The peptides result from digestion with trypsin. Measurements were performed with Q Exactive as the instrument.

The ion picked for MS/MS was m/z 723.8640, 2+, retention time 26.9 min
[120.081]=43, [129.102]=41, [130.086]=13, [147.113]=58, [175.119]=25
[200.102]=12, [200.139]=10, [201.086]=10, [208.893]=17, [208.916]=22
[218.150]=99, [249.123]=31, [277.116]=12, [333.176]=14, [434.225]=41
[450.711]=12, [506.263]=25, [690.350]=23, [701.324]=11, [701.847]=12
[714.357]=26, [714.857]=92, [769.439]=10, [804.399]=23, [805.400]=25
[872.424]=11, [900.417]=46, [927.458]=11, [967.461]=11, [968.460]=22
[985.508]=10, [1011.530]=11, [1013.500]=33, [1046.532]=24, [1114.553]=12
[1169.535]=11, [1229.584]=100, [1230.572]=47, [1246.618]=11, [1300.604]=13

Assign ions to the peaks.
147.113 = y(1) +K; 218.150 = y(2) +A; 333.176 = y(3) +D; 434.225 = y(4) +T; 701.324 = b(6); 900.417 = b(8) +QA; 450.711 = b(8)++; 1013.500 = b(9) +L; 1114.553 = b(10) +T; 1229.584 = b(11) +D; 1300.604 = b(12) +A; 129.102 = y(1)-H2O; 130.086 = y(1)-NH3; 200.139 = y(2)-H2O; 872.424 = a(8); 985.508 = a(9); 714.857 = parent-H2O++; 200.102 = internal QA; 201.086 = internal AE

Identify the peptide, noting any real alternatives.
TRDQAEQALTDAK [99%]